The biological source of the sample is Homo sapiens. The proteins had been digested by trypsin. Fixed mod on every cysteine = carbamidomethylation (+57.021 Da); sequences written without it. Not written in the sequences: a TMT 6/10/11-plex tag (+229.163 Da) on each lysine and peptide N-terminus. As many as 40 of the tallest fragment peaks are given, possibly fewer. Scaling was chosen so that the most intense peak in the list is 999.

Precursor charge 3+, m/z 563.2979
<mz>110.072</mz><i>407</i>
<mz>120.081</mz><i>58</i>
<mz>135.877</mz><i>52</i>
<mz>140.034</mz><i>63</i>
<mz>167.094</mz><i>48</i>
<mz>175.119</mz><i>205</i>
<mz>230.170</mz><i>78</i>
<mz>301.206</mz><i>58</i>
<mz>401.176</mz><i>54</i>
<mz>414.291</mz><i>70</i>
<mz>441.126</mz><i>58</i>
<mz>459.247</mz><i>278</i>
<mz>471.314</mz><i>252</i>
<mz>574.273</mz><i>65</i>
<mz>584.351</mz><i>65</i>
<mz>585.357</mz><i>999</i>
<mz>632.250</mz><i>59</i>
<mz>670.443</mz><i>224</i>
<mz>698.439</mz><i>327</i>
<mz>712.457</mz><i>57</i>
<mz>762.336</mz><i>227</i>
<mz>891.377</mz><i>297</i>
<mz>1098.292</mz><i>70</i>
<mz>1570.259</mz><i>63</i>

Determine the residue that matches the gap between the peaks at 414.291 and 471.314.
A residue mass of 57.021, that of glycine (G), matches the observed gap of 57.023.

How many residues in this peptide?
Residues: 13.

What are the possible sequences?
ALGNLVEGMDFHR [99%]

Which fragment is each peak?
[(110.072, "imm(H)"), (120.081, "imm(F)"), (175.119, "y1"), (230.170, "intact tag"), (301.206, "b1"), (414.291, "b2"), (459.247, "y3"), (471.314, "b3"), (574.273, "y4"), (585.357, "b4"), (670.443, "a5"), (698.439, "b5"), (762.336, "y6"), (891.377, "y7")]

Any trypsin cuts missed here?
No site was missed.

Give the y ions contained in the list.
y1, y3, y4, y6 and y7.

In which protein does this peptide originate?
Calcium/calmodulin-dependent protein kinase type II subunit beta (CAMK2B, Q13554), residues 572 to 584; the same sequence is also encoded elsewhere (other genes: 1).